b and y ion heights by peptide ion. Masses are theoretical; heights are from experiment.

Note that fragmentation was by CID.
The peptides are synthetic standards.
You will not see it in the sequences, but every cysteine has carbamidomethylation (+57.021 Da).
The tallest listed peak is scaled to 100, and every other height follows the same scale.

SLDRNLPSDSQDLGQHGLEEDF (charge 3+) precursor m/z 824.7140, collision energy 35
```text
236.629:1 (b4^2+)
281.113:8 (y2)
316.150:1 (b3)
350.193:1 (b6^2+)
398.719:1 (b7^2+)
410.156:4 (y3)
423.685:1 (y7^2+)
442.235:1 (b8^2+)
472.251:1 (b4)
499.749:1 (b9^2+)
516.225:2 (y9^2+)
539.198:8 (y4)
543.265:2 (b10^2+)
572.767:1 (y10^2+)
586.294:2 (b5)
607.294:6 (b11^2+)
630.281:5 (y11^2+)
652.282:1 (y5)
664.807:6 (b12^2+)
694.310:2 (y12^2+)
699.378:28 (b6)
709.304:2 (y6)
721.350:22 (b13^2+)
737.826:3 (y13^2+)
749.860:5 (b14^2+)
795.339:2 (y14^2+)
796.431:4 (b7)
813.890:2 (b15^2+)
846.363:4 (y7)
882.419:8 (b16^2+)
883.463:5 (b8)
887.382:32 (y16^2+)
910.930:4 (b17^2+)
943.924:1 (y17^2+)
967.472:100 (b18^2+)
974.421:1 (y8)
998.490:5 (b9)
1031.993:59 (b19^2+)
1078.996:1 (y19^2+)
1085.522:1 (b10)
1096.514:100 (b20^2+)
1136.509:3 (y20^2+)
1144.527:6 (y10)
1154.028:72 (b21^2+)
1193.051:1 (y21^2+)
1213.581:2 (b11)
1259.554:4 (y11)
1328.608:3 (b12)
1387.612:1 (y12)
1441.692:1 (b13)
1474.645:1 (y13)
1498.713:1 (b14)
1589.671:1 (y14)
1676.703:1 (y15)
1773.756:1 (y16)
```

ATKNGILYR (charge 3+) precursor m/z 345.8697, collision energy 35
```text
151.097:1 (b3^2+)
169.595:2 (y2^2+)
173.092:5 (b2)
175.119:38 (y1)
226.137:27 (y3^2+)
236.629:1 (b5^2+)
282.679:2 (y4^2+)
293.171:36 (b6^2+)
301.187:1 (b3)
311.190:4 (y5^2+)
338.182:35 (y2)
349.713:1 (b7^2+)
368.211:1 (y6^2+)
415.230:2 (b4)
431.245:2 (b8^2+)
432.259:35 (y7^2+)
451.266:100 (y3)
472.251:3 (b5)
482.782:18 (y8^2+)
564.350:1 (y4)
585.336:10 (b6)
621.372:1 (y5)
698.420:1 (b7)
735.415:1 (y6)
```

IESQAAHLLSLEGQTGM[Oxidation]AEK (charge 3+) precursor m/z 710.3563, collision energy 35
```text
243.134:4 (b2)
276.128:2 (y5^2+)
276.155:2 (y2)
330.166:2 (b3)
347.193:6 (y3)
369.182:1 (b7^2+)
390.681:1 (y7^2+)
419.192:2 (y8^2+)
425.725:2 (b8^2+)
458.225:1 (b4)
482.267:5 (b9^2+)
483.713:4 (y9^2+)
494.228:5 (y4)
525.783:8 (b10^2+)
529.262:2 (b5)
540.255:6 (y10^2+)
551.249:36 (y5)
582.325:13 (b11^2+)
583.772:7 (y11^2+)
600.299:1 (b6)
640.314:2 (y12^2+)
646.846:65 (b12^2+)
652.297:30 (y6)
675.357:18 (b13^2+)
696.856:1 (y13^2+)
737.358:2 (b7)
739.386:21 (b14^2+)
765.385:2 (y14^2+)
780.356:22 (y7)
789.910:39 (b15^2+)
800.904:4 (y15^2+)
818.420:7 (b16^2+)
836.422:3 (y16^2+)
837.377:66 (y8)
850.442:5 (b8)
891.938:16 (b17^2+)
900.451:1 (y17^2+)
927.457:16 (b18^2+)
943.967:31 (y18^2+)
963.526:18 (b9)
966.420:26 (y9)
991.978:100 (b19^2+)
1008.489:3 (y19^2+)
1050.558:12 (b10)
1079.504:3 (y10)
1163.642:7 (b11)
1166.536:8 (y11)
1279.620:1 (y12)
1292.684:8 (b12)
1349.706:3 (b13)
1477.765:1 (b14)
1578.812:1 (b15)
```

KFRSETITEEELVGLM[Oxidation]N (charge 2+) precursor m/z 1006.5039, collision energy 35
```text
280.096:1 (y2)
393.180:4 (y3)
432.272:7 (b3)
450.202:13 (y4)
482.267:2 (b8^2+)
519.304:2 (b4)
549.270:15 (y5)
611.309:1 (b10^2+)
648.346:10 (b5)
662.354:13 (y6)
675.830:4 (b11^2+)
732.372:12 (b12^2+)
749.394:8 (b6)
781.907:35 (b13^2+)
791.397:10 (y7)
810.417:20 (b14^2+)
862.478:35 (b7)
866.959:63 (b15^2+)
920.439:11 (y8)
940.477:73 (b16^2+)
942.456:28 (y16^2+)
963.526:19 (b8)
1049.482:18 (y9)
1092.568:29 (b9)
1150.530:7 (y10)
1221.611:21 (b10)
1263.614:3 (y11)
1350.654:27 (b11)
1364.661:1 (y12)
1463.738:34 (b12)
1562.806:100 (b13)
1619.828:9 (b14)
1732.912:14 (b15)
1736.837:1 (y15)
1883.906:2 (y16)
```

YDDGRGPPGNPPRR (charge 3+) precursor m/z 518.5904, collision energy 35
```text
166.114:1 (y2^2+)
175.119:23 (y1)
214.640:6 (y3^2+)
263.166:75 (y4^2+)
279.098:15 (b2)
304.127:1 (b5^2+)
320.188:16 (y5^2+)
331.220:7 (y2)
332.638:2 (b6^2+)
348.699:5 (y6^2+)
381.164:5 (b7^2+)
394.124:7 (b3)
397.225:12 (y7^2+)
428.273:36 (y3)
429.691:14 (b8^2+)
445.751:32 (y8^2+)
451.146:3 (b4)
458.201:10 (b9^2+)
474.262:100 (y9^2+)
515.223:1 (b10^2+)
525.326:28 (y4)
563.749:9 (b11^2+)
580.823:13 (y11^2+)
607.247:20 (b5)
612.276:2 (b12^2+)
638.337:31 (y12^2+)
639.369:7 (y5)
664.269:11 (b6)
690.326:49 (b13^2+)
695.850:15 (y13^2+)
696.390:12 (y6)
761.321:6 (b7)
793.443:4 (y7)
858.374:2 (b8)
890.495:1 (y8)
915.396:10 (b9)
947.517:1 (y9)
1029.438:37 (b10)
1126.491:1 (b11)
```

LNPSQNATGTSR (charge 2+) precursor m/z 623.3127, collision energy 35
```text
175.119:1 (y1)
228.134:5 (b2)
262.151:2 (y2)
363.199:3 (y3)
412.219:1 (b4)
417.707:1 (y8^2+)
420.220:3 (y4)
461.223:1 (y9^2+)
509.749:100 (y10^2+)
521.268:7 (y5)
540.278:2 (b5)
566.771:2 (y11^2+)
592.305:9 (y6)
654.321:3 (b6)
706.348:6 (y7)
725.358:3 (b7)
826.405:2 (b8)
834.406:3 (y8)
883.427:4 (b9)
921.438:1 (y9)
984.474:1 (b10)
1018.491:23 (y10)
1071.506:3 (b11)
```

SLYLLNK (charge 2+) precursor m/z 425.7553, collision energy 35
```text
147.113:1 (y1)
201.123:28 (b2)
244.166:1 (y4^2+)
261.156:2 (y2)
325.697:4 (y5^2+)
364.187:7 (b3)
374.240:6 (y3)
382.239:1 (y6^2+)
477.271:4 (b4)
487.324:11 (y4)
590.355:2 (b5)
650.387:100 (y5)
704.398:1 (b6)
763.471:1 (y6)
```

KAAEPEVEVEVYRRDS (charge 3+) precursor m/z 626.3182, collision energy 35
```text
200.139:1 (b2)
221.077:1 (y2)
249.140:1 (b5^2+)
267.143:1 (y4^2+)
271.176:1 (b3)
348.675:1 (y5^2+)
363.195:1 (b7^2+)
377.178:1 (y3)
398.209:2 (y6^2+)
400.219:2 (b4)
462.730:1 (y7^2+)
477.251:1 (b9^2+)
497.272:1 (b5)
512.265:8 (y8^2+)
541.772:1 (b10^2+)
576.786:1 (y9^2+)
591.306:15 (b11^2+)
626.314:1 (b6)
626.320:1 (y10^2+)
672.838:1 (b12^2+)
690.841:1 (y11^2+)
696.342:1 (y5)
725.383:1 (b7)
739.368:35 (y12^2+)
750.888:1 (b13^2+)
795.411:3 (y6)
803.889:10 (y13^2+)
839.408:63 (y14^2+)
854.425:3 (b8)
874.926:100 (y15^2+)
886.452:1 (b15^2+)
924.453:1 (y7)
953.494:1 (b9)
1023.522:1 (y8)
1082.536:1 (b10)
1152.564:1 (y9)
1181.605:1 (b11)
1477.728:1 (y12)
```

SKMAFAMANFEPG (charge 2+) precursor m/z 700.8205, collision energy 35
```text
216.134:1 (b2)
302.135:1 (y3)
347.175:1 (b3)
384.183:1 (b7^2+)
418.212:4 (b4)
449.203:1 (y4)
550.257:1 (b10^2+)
563.246:3 (y5)
565.280:10 (b5)
614.778:6 (b11^2+)
634.283:11 (y6)
636.317:12 (b6)
657.305:5 (y12^2+)
663.305:13 (b12^2+)
765.324:7 (y7)
767.358:18 (b7)
836.361:8 (y8)
838.395:11 (b8)
952.438:4 (b9)
983.429:5 (y9)
1054.466:2 (y10)
1099.506:8 (b10)
1185.507:2 (y11)
1228.549:100 (b11)
1313.602:1 (y12)
```